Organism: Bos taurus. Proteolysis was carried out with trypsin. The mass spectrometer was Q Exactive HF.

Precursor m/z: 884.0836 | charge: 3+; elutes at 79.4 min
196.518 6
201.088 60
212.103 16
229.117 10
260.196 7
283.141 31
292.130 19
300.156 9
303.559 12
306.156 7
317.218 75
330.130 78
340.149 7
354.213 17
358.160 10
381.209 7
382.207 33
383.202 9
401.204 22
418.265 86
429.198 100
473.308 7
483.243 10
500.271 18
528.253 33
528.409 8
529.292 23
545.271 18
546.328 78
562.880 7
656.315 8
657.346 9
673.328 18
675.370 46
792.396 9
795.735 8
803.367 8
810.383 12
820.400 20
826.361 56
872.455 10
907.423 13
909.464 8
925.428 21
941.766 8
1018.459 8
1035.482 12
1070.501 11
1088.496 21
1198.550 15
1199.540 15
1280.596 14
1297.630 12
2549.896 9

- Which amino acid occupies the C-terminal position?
  Lysine, i.e. K.

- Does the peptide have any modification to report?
  Yes. Mods: trioxidation on C17.

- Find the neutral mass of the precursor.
  The m/z less the proton mass (1.00728), all multiplied by 3, is 2649.229 Da.

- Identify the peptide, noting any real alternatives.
  AEEVVPNAVYQFSQYVC[Trioxidation]EQTGLK
Chance of being right: 0.90

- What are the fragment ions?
  - b2+, 201.088
- internal PN, 212.103
- internal EV, 229.117
- y2+, 260.196
- internal PNA, 283.141
- internal YQ, 292.130
- y3+, 317.218
- b3+, 330.130
- internal EEV-H2O, 340.149
- internal EEV, 358.160
- internal VPNA, 382.207
- a4+, 401.204
- y4+, 418.265
- b4+, 429.198
- y5-NH3+, 529.292
- internal PNAVY, 545.271
- y5+, 546.328
- y6-H2O+, 657.346
- internal PNAVYQ, 673.328
- y6+, 675.370
- b8-H2O+, 792.396
- b8+, 810.383
- y7+, 826.361
- y8-H2O+, 907.423
- b9+, 909.464
- y8+, 925.428
- y9-H2O+, 1070.501
- y9+, 1088.496
- y10-H2O+, 1198.550
- y10-NH3+, 1199.540

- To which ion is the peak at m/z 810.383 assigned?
  That peak, m/z 810.383, is b8+: the first 8 residues (AEEVVPNA), charge 1+.

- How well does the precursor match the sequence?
  The error is +0.8 ppm relative to the theoretical m/z of 884.0829.

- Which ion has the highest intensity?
  The identity of the m/z 429.198 peak is b4+: the first 4 residues (AEEV), charge 1+.